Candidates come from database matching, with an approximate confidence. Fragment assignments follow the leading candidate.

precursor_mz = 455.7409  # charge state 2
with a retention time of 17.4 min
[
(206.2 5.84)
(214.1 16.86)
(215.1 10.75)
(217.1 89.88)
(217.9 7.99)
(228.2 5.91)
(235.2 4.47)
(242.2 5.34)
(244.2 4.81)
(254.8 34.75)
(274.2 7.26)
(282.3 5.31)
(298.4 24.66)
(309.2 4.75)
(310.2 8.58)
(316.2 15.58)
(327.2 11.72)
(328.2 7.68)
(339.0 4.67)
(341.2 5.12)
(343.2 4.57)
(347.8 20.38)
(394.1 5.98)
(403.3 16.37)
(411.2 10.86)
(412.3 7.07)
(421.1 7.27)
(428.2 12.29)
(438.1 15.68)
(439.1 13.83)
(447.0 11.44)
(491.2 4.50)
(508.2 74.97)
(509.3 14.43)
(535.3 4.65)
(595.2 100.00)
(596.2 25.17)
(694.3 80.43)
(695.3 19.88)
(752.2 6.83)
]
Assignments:
274.2,y2 +VR
411.2,y3 +H
508.2,y4 +P
254.8,y4++
595.2,y5 +S
298.4,y5++
694.3,y6 +V
347.8,y6++
217.1,b2 +SE
316.2,b3 +V
394.1,y3-NH3
491.2,y4-NH3
403.3,b4 or y7-H2O++
447.0,precursor-H2O++
509.3,y4 13C
596.2,y5 13C
695.3,y6 13C
Sequence: SEVSPHVR
Estimated confidence: confident
PTMs: none
Monoisotopic mass: 909.4668 Da
Precursor error: +0.5 ppm
Intensity explained: 75%
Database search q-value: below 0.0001
From protein: Probable polyketide biosynthesis zinc-dependent hydrolase PksB (pksB, O34769)
Location: 169-176
Protein's organism: Bacillus subtilis
Neutral mass: 909.467 Da
Order not shown by the fragments: S1-E2, V7-R8

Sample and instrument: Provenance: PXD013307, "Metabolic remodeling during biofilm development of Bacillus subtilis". The biological source of the sample is Bacillus subtilis subsp. subtilis NCIB 3610 = ATCC 6051 = DSM 10. The sample: strain: NCIB 3610; material: pellicle biofilm cells; time: 28 h. Protease: trypsin. MS2 fragmentation method: HCD. The fragment scans are low resolution (about ±0.5 m/z).